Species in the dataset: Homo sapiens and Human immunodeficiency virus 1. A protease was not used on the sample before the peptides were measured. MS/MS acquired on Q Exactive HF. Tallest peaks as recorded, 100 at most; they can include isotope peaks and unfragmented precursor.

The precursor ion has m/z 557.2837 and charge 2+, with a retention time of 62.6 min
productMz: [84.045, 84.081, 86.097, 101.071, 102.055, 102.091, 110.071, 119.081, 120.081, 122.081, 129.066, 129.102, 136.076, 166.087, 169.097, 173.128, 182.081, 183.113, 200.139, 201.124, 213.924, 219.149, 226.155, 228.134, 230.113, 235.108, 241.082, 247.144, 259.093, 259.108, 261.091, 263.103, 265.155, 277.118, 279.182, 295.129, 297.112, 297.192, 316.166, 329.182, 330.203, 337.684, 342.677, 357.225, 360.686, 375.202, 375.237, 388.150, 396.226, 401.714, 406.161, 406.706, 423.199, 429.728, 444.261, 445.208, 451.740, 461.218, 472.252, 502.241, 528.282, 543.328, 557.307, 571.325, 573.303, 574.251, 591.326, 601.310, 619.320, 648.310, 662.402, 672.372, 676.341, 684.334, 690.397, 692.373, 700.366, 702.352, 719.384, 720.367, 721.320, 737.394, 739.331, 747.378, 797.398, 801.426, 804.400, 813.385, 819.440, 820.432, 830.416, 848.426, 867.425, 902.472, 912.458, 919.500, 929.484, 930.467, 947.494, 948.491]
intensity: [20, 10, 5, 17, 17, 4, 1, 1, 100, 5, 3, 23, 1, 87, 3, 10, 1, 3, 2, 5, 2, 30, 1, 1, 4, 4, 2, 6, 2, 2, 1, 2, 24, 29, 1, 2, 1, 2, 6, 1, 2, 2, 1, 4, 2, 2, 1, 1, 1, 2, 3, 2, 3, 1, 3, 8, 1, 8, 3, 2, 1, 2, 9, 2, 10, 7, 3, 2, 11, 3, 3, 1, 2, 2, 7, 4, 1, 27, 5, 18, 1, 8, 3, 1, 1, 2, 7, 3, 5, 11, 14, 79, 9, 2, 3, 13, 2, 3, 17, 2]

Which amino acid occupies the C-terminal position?
F, that is, phenylalanine.

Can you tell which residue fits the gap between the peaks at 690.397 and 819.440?
The gap equals 129.043 and corresponds to glutamate (E), which has a residue mass of 129.043.

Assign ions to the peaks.
166.087: y1 +F | 295.129: y2 +E | 739.331: y6 | 867.425: y7 +K | 247.144: b2 +FV | 375.237: b3 +K | 543.328: b5 +PA | 690.397: b6 +F | 819.440: b7 +E | 277.118: y2-H2O | 406.161: y3-H2O | 721.320: y6-H2O | 357.225: b3-H2O | 228.134: b4-NH3 2+ | 801.426: b7-H2O | 401.714: b7-NH3 2+ | 930.467: b8-H2O | 219.149: a2 | 662.402: a6 | 297.192: int. KPA | 316.166: int. PAF | 444.261: int. KPAF | 445.208: int. PAFE | 574.251: int. PAFEE | 84.045: immonium E-H2O | 84.081: immonium K-NH3 | 102.055: immonium E | 120.081: immonium F

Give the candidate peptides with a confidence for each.
FVKPAFEEF - secure, 99%

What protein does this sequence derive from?
Uridine-cytidine kinase 1 (UCK1, Q9HA47, Homo sapiens), residues 190 to 198; it is shared, with other genes numbering 1.

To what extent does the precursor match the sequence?
The mass error is -1.3 ppm, as the calculated m/z is 557.2844.